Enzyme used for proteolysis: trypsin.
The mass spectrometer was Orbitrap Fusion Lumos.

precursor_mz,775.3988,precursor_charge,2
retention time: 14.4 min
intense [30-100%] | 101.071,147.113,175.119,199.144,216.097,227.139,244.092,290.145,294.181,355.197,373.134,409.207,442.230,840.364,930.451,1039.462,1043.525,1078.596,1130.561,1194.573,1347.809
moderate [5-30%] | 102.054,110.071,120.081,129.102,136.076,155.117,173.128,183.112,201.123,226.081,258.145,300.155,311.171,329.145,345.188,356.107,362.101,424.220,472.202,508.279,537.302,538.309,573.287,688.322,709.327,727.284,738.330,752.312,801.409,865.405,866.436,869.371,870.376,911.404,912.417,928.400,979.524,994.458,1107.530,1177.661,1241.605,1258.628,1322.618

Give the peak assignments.
y2 at 294.181 | b2 at 244.092 | b3 at 373.134 | y9 at 1078.596 | a2 at 216.097 | internal-VLND at 442.230 | y1 at 147.113 | y7 at 866.436 | y1-H2O at 129.102 | y8 at 979.524 | b4 at 472.202 | imm F at 120.081 | y4 at 538.309 | b2-H2O at 226.081 | imm E at 102.054 | b3-NH3 at 356.107 | internal-NDV at 329.145 | y10 at 1177.661

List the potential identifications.
1) NEEVVLNDVMIFK | secure, 99%